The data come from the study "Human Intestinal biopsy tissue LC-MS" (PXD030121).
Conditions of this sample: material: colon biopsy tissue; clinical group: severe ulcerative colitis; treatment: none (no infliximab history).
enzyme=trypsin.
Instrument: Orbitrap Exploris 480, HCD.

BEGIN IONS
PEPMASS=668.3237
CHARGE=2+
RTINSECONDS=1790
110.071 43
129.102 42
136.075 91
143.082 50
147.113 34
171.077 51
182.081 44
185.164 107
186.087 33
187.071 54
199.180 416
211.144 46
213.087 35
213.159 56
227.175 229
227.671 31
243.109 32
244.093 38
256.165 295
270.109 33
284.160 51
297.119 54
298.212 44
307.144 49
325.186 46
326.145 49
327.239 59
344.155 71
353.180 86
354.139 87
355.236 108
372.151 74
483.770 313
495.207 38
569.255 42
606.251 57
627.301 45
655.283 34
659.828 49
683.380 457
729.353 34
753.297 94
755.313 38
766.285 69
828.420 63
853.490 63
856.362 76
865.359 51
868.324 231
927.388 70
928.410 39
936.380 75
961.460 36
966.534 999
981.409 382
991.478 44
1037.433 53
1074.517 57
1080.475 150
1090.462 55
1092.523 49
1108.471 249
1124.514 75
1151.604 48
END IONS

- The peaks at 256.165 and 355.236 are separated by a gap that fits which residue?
  The observed gap, 99.071, agrees with the residue mass of valine (V), 99.068.

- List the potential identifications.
  - AALVIDNGSGMC[Carbamidomethyl]K (prob. 99%)

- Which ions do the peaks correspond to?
  - 129.10: y1-18
- 143.08: b2
- 147.11: y1
- 256.17: b3
- 307.14: y2
- 327.24: a4
- 355.24: b4
- 495.21: y4
- 753.30: y7
- 868.32: y8
- 981.41: y9
- 1080.48: y10

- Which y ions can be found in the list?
  y1, y2, y4, y7, y8, y9 and y10.

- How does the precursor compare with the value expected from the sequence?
  The error is +0.4 ppm relative to the theoretical m/z of 668.3234.